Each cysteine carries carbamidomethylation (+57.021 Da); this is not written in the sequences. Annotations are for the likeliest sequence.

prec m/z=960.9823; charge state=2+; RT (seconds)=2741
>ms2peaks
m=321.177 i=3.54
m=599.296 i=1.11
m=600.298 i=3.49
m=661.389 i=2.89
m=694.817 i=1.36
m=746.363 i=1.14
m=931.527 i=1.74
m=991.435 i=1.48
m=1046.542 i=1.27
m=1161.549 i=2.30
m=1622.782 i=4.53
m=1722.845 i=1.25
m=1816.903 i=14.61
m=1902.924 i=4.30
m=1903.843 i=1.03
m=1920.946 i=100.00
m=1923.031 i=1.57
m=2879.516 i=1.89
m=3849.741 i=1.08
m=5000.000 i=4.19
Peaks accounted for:
- y3, 321.177
- y6, 661.389
- y9, 931.527
- y10, 1046.542
- y14, 1622.782
- b5, 599.296
- b6, 746.363
- b12^2, 694.817
- prec, 1920.946
Suggested sequence: AQVHYFEDGNVQLVSSK (probable, 90%)
Modifications: none
Chemical formula: C85H129N23O28
Error: +6.4 ppm
Bonds covered: 8 of 16
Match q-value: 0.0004

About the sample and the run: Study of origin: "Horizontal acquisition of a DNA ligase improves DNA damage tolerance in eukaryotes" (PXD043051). Source species: Adineta vaga. Sample conditions: material: whole animal soluble protein extract. Digestion enzyme: trypsin. The instrument used was timsTOF Pro.